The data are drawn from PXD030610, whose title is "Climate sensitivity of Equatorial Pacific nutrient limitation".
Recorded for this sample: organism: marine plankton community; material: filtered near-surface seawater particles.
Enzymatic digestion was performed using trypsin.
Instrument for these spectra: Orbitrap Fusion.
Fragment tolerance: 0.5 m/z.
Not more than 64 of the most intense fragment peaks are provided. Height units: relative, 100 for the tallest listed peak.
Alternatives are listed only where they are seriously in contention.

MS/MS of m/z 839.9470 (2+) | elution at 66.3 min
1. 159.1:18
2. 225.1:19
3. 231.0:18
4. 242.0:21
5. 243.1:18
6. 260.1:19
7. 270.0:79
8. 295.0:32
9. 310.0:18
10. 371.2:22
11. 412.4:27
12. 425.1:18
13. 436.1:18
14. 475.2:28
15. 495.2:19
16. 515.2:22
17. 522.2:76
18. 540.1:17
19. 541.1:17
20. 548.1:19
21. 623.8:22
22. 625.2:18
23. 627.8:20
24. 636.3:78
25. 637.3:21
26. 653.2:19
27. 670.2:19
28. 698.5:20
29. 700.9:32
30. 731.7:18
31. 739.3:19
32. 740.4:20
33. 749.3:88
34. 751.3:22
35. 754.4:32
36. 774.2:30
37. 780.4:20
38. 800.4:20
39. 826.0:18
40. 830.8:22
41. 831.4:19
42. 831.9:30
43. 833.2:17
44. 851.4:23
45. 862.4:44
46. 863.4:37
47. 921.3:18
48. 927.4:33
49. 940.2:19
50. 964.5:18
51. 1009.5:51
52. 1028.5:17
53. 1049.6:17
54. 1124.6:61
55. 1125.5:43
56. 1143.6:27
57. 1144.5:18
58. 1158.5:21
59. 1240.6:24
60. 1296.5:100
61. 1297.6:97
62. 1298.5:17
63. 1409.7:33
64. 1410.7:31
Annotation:
425.1	y3
522.2	y4
636.3	y5
749.3	y6
862.4	y7
1009.5	y8
1124.6	y9
1296.5	y11
1409.7	y12
270.0	b3
670.2	b7
242.0	a3
830.8	parent-H2O 2+
831.9	parent-NH3 2+
637.3	y5 M+1
1125.5	y9 M+1
1297.6	y11 M+1
1410.7	y12 M+1
Putative IDs:
* VGLIGDDFILNPSYR	high
Chemical formula: C77H119N19O23; Mass error: +4.1 ppm; Share of listed intensity explained: 48%; Backbone bonds with an ion: 9 of 14; Observed mass: 1677.879 Da; Order not shown by the fragments: V1-L3, G5-D6, S13-R15